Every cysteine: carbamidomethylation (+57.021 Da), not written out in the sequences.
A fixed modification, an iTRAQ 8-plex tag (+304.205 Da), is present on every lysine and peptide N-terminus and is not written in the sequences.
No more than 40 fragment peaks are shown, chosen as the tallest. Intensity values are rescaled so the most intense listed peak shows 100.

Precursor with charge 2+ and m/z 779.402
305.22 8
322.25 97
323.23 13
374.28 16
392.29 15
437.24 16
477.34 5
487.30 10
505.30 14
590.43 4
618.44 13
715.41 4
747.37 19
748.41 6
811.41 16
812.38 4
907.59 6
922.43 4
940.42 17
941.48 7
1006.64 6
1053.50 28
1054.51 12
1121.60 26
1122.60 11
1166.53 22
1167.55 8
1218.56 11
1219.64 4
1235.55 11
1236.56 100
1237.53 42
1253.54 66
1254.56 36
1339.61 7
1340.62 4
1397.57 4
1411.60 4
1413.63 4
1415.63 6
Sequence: SIIECVDDFR
Conf.: fairly high
Mods: only the fixed ones
Calculated mass: 1556.7811 Da
Share of listed intensity explained: 75%
Bonds covered: 8 of 9
Protein match: SEC23-interacting protein (Sec23ip, A6IA18)
Order not shown by the fragments: F9-R10
Interpreted peaks: y2 (322.25); y3 (437.24); y6 (811.41); y7 (940.42); y8 (1053.50); y9 (1166.53); b1 (392.29); b2 (505.30); b3 (618.44); b4 (747.37); b5 (907.59); b6 (1006.64); b7 (1121.60); b8 (1236.56); y2-NH3 (305.22); y7-H2O (922.43); b2-H2O (487.30); b8-H2O (1218.56); a2 (477.34); a3 (590.43); b4 M+1 (748.41); y6 M+1 (812.38); y7 M+1 (941.48); y8 M+1 (1054.51); b7 M+1 (1122.60); y9 M+1 (1167.55); b8 M+1 (1237.53)

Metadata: Species: Rattus rattus. Sample conditions: material: INS-1E insulinoma cells; strain: INS-1E. Protein digestion was performed with trypsin. Fragmentation: CID; instrument: LTQ Orbitrap Velos. Expect fragment mass errors of up to 0.5 m/z.